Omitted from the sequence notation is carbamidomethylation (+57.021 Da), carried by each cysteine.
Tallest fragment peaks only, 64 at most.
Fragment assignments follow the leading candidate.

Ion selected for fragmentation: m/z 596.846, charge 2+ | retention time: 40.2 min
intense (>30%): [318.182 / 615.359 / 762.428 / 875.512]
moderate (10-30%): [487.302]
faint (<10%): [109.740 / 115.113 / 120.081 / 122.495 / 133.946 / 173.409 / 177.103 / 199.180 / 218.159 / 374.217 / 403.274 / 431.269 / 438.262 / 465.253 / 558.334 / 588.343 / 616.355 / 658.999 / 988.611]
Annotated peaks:
  374.217 y_4
  487.302 y_5
  558.334 y_6
  615.359 y_7
  762.428 y_8
  875.512 y_9
  438.262 y_9^2
  988.611 y_10
  318.182 b_3
  431.269 b_4
  177.103 a_2
  403.274 a_4
  588.343 prec-NH3^2
  120.081 Imm-F
Likeliest peptide: FGIIFGALGAAR
Chance of being right: 99%
PTMs: none; Intensity explained: 89%; Bonds covered: 7 of 11; Source protein: Acyl-CoA dehydrogenase (mmgC4, A0A0D8FS98); Protein positions: 251-262

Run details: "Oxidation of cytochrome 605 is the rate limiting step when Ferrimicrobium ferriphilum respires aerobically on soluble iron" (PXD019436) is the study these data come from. The sample under study is from Ferrimicrobium acidiphilum DSM 19497. Recorded for this sample: strain: DSM 19497; material: cells. enzyme=trypsin. MS instrument: Orbitrap Fusion | fragmentation: HCD.